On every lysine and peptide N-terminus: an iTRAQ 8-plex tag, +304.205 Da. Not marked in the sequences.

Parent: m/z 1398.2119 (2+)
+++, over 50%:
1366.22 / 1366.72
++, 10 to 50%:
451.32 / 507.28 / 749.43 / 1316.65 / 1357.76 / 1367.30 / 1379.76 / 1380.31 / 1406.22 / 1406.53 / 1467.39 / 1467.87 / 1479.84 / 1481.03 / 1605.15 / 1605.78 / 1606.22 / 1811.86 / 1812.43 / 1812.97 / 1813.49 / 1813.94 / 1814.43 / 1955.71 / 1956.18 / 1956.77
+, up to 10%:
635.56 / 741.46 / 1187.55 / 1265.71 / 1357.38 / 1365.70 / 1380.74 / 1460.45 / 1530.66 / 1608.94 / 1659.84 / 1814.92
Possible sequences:
1. SDLEM[Oxidation]QYETLQEELMALK 0.90
Calculated monoisotopic mass: 2794.4230 Da; Precursor mass error: -4.9 ppm; Share of listed intensity explained: 19%; Cleavages seen: 7 of 17; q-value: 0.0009; Protein: Keratin, type I cytoskeletal 9 (KRT9, P35527); Taxon: Homo sapiens; Neutral mass: 2794.409 Da; Order not fixed by the main ion series: S1-D2, L3-E4, M5-Y7, T9-L10, Q11-M15, A16-L17
What each peak is:
* 451.32 = y1
* 507.28 = b2
* 635.56 = y3
* 749.43 = b4
* 1187.55 = b7
* 1265.71 = y8
* 1316.65 = b8
* 1479.84 = y10
* 1481.03 = y10 isotope
* 1530.66 = b10
* 1608.94 = y11

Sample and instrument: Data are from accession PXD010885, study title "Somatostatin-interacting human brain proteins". Material from Homo sapiens was analysed. Experimental condition: material: brain frontal lobe extract; clinical group: non-dementia postmortem; extract: streptavidin affinity capture eluate with biotinylated somatostatin peptide baits; mixed baits: SST28, SST14, SST14Δ7–10 control. The protein sample was treated with trypsin for digestion. Note that the data were acquired on Orbitrap Fusion ETD with CID fragmentation. Fragment masses are of low resolution, good to about 0.5 m/z.